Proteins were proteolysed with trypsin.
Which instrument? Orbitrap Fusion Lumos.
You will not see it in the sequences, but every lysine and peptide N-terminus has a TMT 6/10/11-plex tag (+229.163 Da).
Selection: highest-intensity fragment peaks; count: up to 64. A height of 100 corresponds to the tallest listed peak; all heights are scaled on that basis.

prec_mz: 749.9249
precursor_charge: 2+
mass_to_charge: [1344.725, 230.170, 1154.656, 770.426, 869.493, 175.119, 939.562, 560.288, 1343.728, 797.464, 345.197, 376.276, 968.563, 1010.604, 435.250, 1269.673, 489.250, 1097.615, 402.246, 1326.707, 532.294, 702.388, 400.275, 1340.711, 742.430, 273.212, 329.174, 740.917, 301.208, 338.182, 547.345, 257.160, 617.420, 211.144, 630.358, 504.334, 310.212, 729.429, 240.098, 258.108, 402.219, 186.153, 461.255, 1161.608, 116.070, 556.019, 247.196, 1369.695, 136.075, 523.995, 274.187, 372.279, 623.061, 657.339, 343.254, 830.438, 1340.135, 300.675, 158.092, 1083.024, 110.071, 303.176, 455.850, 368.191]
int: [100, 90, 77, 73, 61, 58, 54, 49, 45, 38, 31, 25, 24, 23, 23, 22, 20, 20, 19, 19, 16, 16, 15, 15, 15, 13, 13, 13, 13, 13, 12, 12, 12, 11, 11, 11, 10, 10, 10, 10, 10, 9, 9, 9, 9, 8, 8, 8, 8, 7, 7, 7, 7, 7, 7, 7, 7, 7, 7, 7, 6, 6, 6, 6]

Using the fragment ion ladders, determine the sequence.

The precursor is at m/z 749.9249, its charge is 2+, and its neutral mass is 1497.835 Da.

y ions, from the C-terminus, starting at water plus a proton (19.018):
y1 175.119: +156.101 = R
y2 274.187: +99.068 = V
y3 402.246: +128.059 = Q
y5 630.358: +228.112 = a gap that fits D + L/I, or E + V, or M + P (order open)
y6 729.429: +99.071 = V
y8 939.562: +210.133 = a gap that fits L/I + P (order open)
y9 1010.604: +71.042 = A
y11 1154.656: +144.052 = a gap that fits G + S (order open)
Subtract the last y ion from the whole peptide (MH+): 344.19 = D with the terminal +229.16

b series, read from the N-terminus, starting from a proton (1.007):
b1 345.197: +344.190 = D with the terminal +229.16
b2 402.219: +57.022 = G
b3 489.250: +87.031 = S
b4 560.288: +71.038 = A
b5 657.339: +97.051 = P
b6 770.426: +113.087 = L/I
b7 869.493: +99.067 = V
b8 968.563: +99.070 = V
b9 1097.615: +129.052 = E
Taking water and the last b ion from MH+ leaves 383.22 = an unread stretch

Matched to DGSAPLVVEQVR, 1497.835 Da calc. The ladders do not distinguish L from I.

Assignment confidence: confident, 99%
Peak labels: y1-NH3 (158.092), y1 (175.119), PL internal (211.144), intact tag (230.170), EQ-H2O internal (240.098), y2-NH3 (257.160), EQ internal (258.108), y2 (274.187), PLV internal (310.212), b1 (345.197), b2 (402.219), y3 (402.246), a3 (461.255), b3 (489.250), a4 (532.294), b4 (560.288), y5 (630.358), b5 (657.339), y6 (729.429), prec-H2O(2+) (740.917), a6 (742.430), b6 (770.426), b7 (869.493), y8 (939.562), b8 (968.563), y9 (1010.604), b9 (1097.615), y11 (1154.656)